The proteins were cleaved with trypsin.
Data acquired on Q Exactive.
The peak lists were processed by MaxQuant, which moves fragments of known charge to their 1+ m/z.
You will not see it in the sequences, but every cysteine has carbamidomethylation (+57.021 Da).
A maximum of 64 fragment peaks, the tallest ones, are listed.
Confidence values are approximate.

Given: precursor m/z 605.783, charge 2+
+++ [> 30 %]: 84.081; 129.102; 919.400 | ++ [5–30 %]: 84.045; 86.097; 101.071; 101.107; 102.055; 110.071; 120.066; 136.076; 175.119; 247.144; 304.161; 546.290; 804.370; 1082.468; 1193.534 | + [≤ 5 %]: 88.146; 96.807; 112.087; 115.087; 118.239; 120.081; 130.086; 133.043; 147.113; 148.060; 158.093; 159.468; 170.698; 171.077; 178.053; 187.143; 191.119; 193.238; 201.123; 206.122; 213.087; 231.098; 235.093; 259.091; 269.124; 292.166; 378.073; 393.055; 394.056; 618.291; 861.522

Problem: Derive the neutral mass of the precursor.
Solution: Using (m/z − 1.00728) × 2, the mass is 1209.551 Da.

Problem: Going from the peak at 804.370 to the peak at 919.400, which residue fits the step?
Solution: Observed difference: 115.030. Matching residue: aspartate (D). Residue mass: 115.027.

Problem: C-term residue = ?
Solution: Residue: arginine (R).

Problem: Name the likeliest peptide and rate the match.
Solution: KYDEELEER
Confidence: confident

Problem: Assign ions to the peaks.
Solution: y1 (175.119), y2 (304.161), y4 (546.290), y6 (804.370), y7 (919.400), y8 (1082.468), b2 (292.166), y1-NH3 (158.093), a1 (101.107), immonium E-H2O (84.045), immonium K-NH3 (84.081), immonium L/I (86.097), immonium E (102.055), immonium R-NH3 (112.087), immonium Y (136.076)

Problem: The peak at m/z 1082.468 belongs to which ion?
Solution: Ion y8 is the peak at m/z 1082.468: the last 8 residues (YDEELEER), charge 1+.

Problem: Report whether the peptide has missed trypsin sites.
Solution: Number missed: 1, directly after K1.